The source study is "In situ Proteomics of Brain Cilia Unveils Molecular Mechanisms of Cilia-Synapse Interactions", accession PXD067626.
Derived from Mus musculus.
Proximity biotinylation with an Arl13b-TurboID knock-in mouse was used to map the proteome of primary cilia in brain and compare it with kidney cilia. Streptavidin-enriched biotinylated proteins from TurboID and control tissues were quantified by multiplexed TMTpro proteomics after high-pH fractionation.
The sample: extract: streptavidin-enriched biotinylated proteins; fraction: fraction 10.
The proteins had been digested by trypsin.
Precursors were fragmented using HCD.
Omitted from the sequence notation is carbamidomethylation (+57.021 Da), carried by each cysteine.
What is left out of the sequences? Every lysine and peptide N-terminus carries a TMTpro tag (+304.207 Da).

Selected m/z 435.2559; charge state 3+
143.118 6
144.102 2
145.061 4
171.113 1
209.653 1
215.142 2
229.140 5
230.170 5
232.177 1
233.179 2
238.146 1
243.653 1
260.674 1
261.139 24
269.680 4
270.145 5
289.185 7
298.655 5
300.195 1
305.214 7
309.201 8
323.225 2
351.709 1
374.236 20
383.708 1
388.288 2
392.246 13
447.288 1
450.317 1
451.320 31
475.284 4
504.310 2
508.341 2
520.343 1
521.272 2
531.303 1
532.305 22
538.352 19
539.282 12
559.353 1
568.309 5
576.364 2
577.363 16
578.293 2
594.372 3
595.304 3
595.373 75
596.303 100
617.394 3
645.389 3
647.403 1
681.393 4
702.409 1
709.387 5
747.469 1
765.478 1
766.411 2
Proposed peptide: SM[Oxidation]GLGSK
Chance of being right: 0.99
Modified residues: oxidation on M2; Elemental formula: C43[13C]14H100N10[15N]4O17S; Monoisotopic mass: 1302.7463 Da; Share of listed intensity explained: 81%; Bond coverage: 6 of 6; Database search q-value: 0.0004; Order taken from the database: none
Peak identities: 596.303 b3; 595.373 y3; 451.320 y1; 532.305 b3-CH4SO; 374.236 y5-H2O^2; 538.352 y2; 577.363 y3-H2O; 392.246 b1; 539.282 b2; 305.214 whole tag; 289.185 y3-H2O^2; 143.118 internal GL-CO; 568.309 a3; 709.387 b4; 681.393 a4; 145.061 internal GS; 475.284 b2-CH4SO; 269.680 y2^2; 645.389 b4-CH4SO; 578.293 b3-H2O; 766.411 b5; 521.272 b2-H2O; 260.674 y2-H2O^2; 520.343 y2-H2O; 702.409 b5-CH4SO; 765.478 y5; 171.113 internal GL; 747.469 y5-H2O